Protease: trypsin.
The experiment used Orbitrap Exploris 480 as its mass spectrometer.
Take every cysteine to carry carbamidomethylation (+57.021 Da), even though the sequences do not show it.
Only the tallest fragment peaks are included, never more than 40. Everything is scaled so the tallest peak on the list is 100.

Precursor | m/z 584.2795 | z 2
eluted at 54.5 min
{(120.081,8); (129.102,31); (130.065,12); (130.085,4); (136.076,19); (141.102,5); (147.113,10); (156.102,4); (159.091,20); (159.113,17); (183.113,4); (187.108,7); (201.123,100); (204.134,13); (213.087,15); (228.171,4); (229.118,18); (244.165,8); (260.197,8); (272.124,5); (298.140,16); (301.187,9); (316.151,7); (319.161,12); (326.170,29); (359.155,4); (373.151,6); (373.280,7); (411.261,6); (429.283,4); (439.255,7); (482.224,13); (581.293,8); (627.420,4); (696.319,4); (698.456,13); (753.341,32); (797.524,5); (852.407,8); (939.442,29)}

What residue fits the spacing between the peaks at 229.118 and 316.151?
Between the peaks lies a gap of 87.033, matching serine (S), for which the residue mass is 87.032.

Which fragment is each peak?
129.102 [y1-18], 130.085 [y1-17], 136.076 [Y immonium], 147.113 [y1], 187.108 [y2-17], 201.123 [a2], 204.134 [y2], 229.118 [b2], 272.124 [VGD internal], 298.140 [b3-18], 316.151 [b3], 319.161 [y3], 359.155 [SVGD internal], 482.224 [y4], 581.293 [y5], 696.319 [y6], 753.341 [y7], 852.407 [y8], 939.442 [y9]

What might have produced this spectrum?
DISVGDVYDGK [99%]

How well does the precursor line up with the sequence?
Against the calculated m/z of 584.2800, the error is -0.9 ppm.

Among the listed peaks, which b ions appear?
b2 and b3.

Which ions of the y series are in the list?
y1, y2, y3, y4, y5, y6, y7, y8 and y9.

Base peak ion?
m/z 201.123 corresponds to a2, i.e. the first 2 residues (DI), charge 1+, minus CO.